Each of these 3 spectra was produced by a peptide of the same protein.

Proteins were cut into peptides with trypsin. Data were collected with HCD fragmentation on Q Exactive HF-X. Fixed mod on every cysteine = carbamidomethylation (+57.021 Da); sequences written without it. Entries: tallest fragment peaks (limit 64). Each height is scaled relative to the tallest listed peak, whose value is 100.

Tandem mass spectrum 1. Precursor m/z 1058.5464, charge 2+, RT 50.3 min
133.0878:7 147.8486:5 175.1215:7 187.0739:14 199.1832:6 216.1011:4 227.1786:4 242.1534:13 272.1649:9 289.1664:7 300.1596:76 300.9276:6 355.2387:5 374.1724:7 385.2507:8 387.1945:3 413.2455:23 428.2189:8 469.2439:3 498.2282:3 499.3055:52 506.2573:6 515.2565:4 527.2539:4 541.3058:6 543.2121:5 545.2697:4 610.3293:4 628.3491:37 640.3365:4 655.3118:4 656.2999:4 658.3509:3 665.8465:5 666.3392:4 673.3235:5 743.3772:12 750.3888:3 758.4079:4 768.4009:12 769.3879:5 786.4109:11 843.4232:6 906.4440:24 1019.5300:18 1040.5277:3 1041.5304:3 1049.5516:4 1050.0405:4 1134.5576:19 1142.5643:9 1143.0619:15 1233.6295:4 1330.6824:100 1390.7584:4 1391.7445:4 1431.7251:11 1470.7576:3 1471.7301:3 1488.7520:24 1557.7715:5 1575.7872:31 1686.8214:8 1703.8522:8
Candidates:
1) GEIIQSGTPVDIYDEPINR	99%
Annotation:
133.0878 7 ?
147.8486 5 ?
175.1215 7 y1+
187.0739 14 b2+
199.1832 6 int(II-CO)
216.1011 4 int(QS)
227.1786 4 int(II)
242.1534 13 int(IQ)
272.1649 9 a3+
289.1664 7 y2+
300.1596 76 b3+
300.9276 6 ?
355.2387 5 int(IIQ)
374.1724 7 int(QSGT)
385.2507 8 a4+
387.1945 3 ?
413.2455 23 b4+
428.2189 8 ?
469.2439 3 ?
498.2282 3 ?
499.3055 52 y4+
506.2573 6 ?
515.2565 4 ?
527.2539 4 ?
541.3058 6 b5+
543.2121 5 ?
545.2697 4 ?
610.3293 4 b6-H2O+
628.3491 37 y5+
640.3365 4 ?
655.3118 4 ?
656.2999 4 ?
658.3509 3 ?
665.8465 5 y11++
666.3392 4 ?
673.3235 5 ?
743.3772 12 y6+
750.3888 3 ?
758.4079 4 ?
768.4009 12 b8-H2O+
769.3879 5 b8-NH3+
786.4109 11 b8+
843.4232 6 y15-H2O++
906.4440 24 y7+
1019.5300 18 y8+
1040.5277 3 ?
1041.5304 3 ?
1049.5516 4 ?
1050.0405 4 prec-NH3++
1134.5576 19 y9+
1142.5643 9 ?
1143.0619 15 ?
1233.6295 4 y10+
1330.6824 100 y11+
1390.7584 4 ?
1391.7445 4 ?
1431.7251 11 y12+
1470.7576 3 ?
1471.7301 3 y13-NH3+
1488.7520 24 y13+
1557.7715 5 y14-H2O+
1575.7872 31 y14+
1686.8214 8 y15-NH3+
1703.8522 8 y15+

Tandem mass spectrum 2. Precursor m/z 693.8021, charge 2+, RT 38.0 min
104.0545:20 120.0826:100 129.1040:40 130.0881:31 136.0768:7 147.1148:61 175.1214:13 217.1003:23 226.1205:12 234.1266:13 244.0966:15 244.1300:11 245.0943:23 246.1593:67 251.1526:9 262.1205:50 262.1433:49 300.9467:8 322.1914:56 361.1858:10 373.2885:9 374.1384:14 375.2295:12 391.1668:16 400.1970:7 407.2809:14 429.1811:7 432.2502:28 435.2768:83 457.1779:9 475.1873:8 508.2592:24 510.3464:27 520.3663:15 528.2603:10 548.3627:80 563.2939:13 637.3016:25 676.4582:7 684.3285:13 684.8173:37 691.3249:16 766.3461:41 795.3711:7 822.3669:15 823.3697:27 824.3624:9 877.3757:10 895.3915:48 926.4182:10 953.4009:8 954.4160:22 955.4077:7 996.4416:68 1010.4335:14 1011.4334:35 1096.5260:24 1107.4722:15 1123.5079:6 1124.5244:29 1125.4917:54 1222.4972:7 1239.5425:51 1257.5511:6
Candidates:
1) FNETEEEFDAR	99%
Annotation:
104.0545 20 ?
120.0826 100 imm F
129.1040 40 ?
130.0881 31 ?
136.0768 7 ?
147.1148 61 ?
175.1214 13 y1+
217.1003 23 ?
226.1205 12 ?
234.1266 13 a2+
244.0966 15 ?
244.1300 11 ?
245.0943 23 b2-NH3+
246.1593 67 y2+
251.1526 9 ?
262.1205 50 b2+
262.1433 49 ?
300.9467 8 ?
322.1914 56 ?
361.1858 10 y3+
373.2885 9 ?
374.1384 14 b3-NH3+
375.2295 12 ?
391.1668 16 b3+
400.1970 7 ?
407.2809 14 ?
429.1811 7 ?
432.2502 28 ?
435.2768 83 ?
457.1779 9 ?
475.1873 8 b4-NH3+
508.2592 24 y4+
510.3464 27 ?
520.3663 15 ?
528.2603 10 ?
548.3627 80 ?
563.2939 13 ?
637.3016 25 y5+
676.4582 7 ?
684.3285 13 ?
684.8173 37 ?
691.3249 16 ?
766.3461 41 y6+
795.3711 7 ?
822.3669 15 ?
823.3697 27 ?
824.3624 9 ?
877.3757 10 y7-H2O+
895.3915 48 y7+
926.4182 10 ?
953.4009 8 ?
954.4160 22 ?
955.4077 7 ?
996.4416 68 y8+
1010.4335 14 ?
1011.4334 35 ?
1096.5260 24 ?
1107.4722 15 y9-H2O+
1123.5079 6 ?
1124.5244 29 ?
1125.4917 54 y9+
1222.4972 7 y10-NH3+
1239.5425 51 ?
1257.5511 6 ?
Likely co-fragmented peptide: RNEQYMMGLDK/2 at m/z 692.83, with y1+ = 147.1148, y2+ = 262.1433, y3+ = 375.2295, b3+ = 400.1970, y4+ = 432.2502, b4+ = 528.2603, y5+ = 563.2939, b5+ = 691.3249, b6+ = 822.3669, b8+ = 1010.4335

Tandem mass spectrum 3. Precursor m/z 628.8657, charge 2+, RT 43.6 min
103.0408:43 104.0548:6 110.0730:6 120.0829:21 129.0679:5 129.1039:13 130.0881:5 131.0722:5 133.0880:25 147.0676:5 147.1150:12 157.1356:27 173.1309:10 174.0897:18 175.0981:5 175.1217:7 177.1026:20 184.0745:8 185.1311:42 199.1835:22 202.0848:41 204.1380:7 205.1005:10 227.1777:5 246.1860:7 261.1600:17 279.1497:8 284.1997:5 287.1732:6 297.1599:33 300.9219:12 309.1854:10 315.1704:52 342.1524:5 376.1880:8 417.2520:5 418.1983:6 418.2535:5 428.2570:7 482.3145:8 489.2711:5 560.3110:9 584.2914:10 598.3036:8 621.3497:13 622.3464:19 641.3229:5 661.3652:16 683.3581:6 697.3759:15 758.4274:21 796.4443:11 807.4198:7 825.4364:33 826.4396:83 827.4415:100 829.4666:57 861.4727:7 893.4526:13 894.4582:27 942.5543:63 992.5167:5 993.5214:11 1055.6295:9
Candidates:
1) NSIIAFEHVVK	99%
Annotation:
103.0408 43 ?
104.0548 6 ?
110.0730 6 imm H
120.0829 21 imm F
129.0679 5 ?
129.1039 13 y1-H2O+
130.0881 5 y1-NH3+
131.0722 5 ?
133.0880 25 ?
147.0676 5 ?
147.1150 12 y1+
157.1356 27 ?
173.1309 10 ?
174.0897 18 a2+
175.0981 5 ?
175.1217 7 ?
177.1026 20 ?
184.0745 8 b2-H2O+
185.1311 42 ?
199.1835 22 ?
202.0848 41 b2+
204.1380 7 ?
205.1005 10 ?
227.1777 5 ?
246.1860 7 y2+
261.1600 17 ?
279.1497 8 ?
284.1997 5 ?
287.1732 6 a3+
297.1599 33 b3-H2O+
300.9219 12 ?
309.1854 10 ?
315.1704 52 b3+
342.1524 5 ?
376.1880 8 ?
417.2520 5 ?
418.1983 6 ?
418.2535 5 ?
428.2570 7 b4+
482.3145 8 y4+
489.2711 5 ?
560.3110 9 ?
584.2914 10 ?
598.3036 8 ?
621.3497 13 ?
622.3464 19 ?
641.3229 5 ?
661.3652 16 ?
683.3581 6 ?
697.3759 15 ?
758.4274 21 y6+
796.4443 11 ?
807.4198 7 ?
825.4364 33 ?
826.4396 83 ?
827.4415 100 ?
829.4666 57 y7+
861.4727 7 ?
893.4526 13 ?
894.4582 27 b8-H2O+
942.5543 63 y8+
992.5167 5 ?
993.5214 11 b9-H2O+
1055.6295 9 y9+

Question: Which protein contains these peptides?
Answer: Spermidine/putrescine import ATP-binding protein PotA (potA, A0A2R8A302, Carnobacterium divergens).

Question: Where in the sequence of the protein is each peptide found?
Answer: NSIIAFEHVVK (4-14), GEIIQSGTPVDIYDEPINR (214-232), FNETEEEFDAR (347-357).

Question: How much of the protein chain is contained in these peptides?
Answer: 41 of 364 residues covered (11%).